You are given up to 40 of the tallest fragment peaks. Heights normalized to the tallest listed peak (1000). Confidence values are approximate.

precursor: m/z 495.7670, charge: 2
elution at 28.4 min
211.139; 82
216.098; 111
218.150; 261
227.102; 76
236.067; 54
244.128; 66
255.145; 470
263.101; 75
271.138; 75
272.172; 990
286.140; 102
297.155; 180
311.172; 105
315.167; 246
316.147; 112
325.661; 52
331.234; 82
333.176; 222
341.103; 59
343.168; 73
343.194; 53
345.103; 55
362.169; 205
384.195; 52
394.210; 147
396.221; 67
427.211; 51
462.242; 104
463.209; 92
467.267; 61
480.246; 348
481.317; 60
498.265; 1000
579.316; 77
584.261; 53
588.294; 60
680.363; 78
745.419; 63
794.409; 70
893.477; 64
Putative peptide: PVNTVFDAK
Estimated probability: 99%
Share of listed intensity explained: 33%
Cleavages seen: 7 of 8
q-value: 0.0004
Observed mass: 989.519 Da
Fragment matches:
ion	m/z
y2	218.150
b3	311.172
y3-H2O	315.167
y3-NH3	316.147
y3	333.176
VFD internal	362.169
b4-H2O	394.210
y4-H2O	462.242
y4	480.246
y5	579.316
y6	680.363
y7	794.409
y8	893.477

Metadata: Sample source (organism): Arabidopsis thaliana. GS-tagged KNL2 was affinity-purified on IgG magnetic beads from PSB-D cell extracts, separated by SDS-PAGE, and the gel lanes were sliced and digested in-gel with trypsin. Peptides were run on a C18 nanoLC coupled to a maXis plus UHR-QTOF with DDA and CID. The sample: extract: IgG bead affinity purification, in-gel tryptic digest. The proteins had been digested by trypsin. MS/MS acquired on maXis.